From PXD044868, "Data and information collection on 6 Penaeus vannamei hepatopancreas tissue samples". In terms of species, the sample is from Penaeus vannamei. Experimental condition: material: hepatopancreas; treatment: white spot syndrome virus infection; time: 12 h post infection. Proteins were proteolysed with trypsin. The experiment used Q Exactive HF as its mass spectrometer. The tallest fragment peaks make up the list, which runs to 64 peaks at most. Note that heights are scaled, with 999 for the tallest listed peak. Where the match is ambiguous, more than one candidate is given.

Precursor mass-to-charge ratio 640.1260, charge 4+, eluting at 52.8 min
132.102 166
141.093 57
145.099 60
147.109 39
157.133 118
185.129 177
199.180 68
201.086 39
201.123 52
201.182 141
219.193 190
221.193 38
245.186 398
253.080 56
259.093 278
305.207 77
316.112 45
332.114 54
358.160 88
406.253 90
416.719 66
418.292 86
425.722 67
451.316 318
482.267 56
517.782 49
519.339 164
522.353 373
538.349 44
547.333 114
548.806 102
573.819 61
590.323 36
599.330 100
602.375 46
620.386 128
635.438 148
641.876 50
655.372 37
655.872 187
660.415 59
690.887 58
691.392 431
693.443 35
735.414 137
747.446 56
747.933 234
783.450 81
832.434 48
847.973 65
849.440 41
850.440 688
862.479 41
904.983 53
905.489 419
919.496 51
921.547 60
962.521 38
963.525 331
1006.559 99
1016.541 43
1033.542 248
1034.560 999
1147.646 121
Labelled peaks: y1 +K[iTRAQ8plex] at 451.316; y2 +A at 522.353; y3 +L at 635.438; b4(2+) at 548.806; b5(2+) +T at 599.330; b6(2+) +I at 655.872; b7(2+) +A at 691.392; b8(2+) +L at 747.933; b9(2+) +A at 783.450; b10(2+) +E at 847.973; b11(2+) +D at 905.489; b5-H2O(2+) at 590.323; int. AED at 316.112; int. EDI at 358.160
Likeliest peptide: [iTRAQ8plex]-EK[iTRAQ8plex]DDTIALAEDILAK[iTRAQ8plex] [high]
Modified residues: an iTRAQ 8-plex tag on the N-terminus, an iTRAQ 8-plex tag on K2 and an iTRAQ 8-plex tag on K15
Molecular formula: C92[13C]21H193N26[15N]3O36
Theoretical neutral mass: 2556.4779 Da
Precursor error: -1.2 ppm
Protein match: Putative microtubule-actin cross-linking factor 1 isoform X7 (C7M84_001425, A0A423TTQ8)
Measured neutral mass: 2556.475 Da
Stretches of unproven order: E1-D4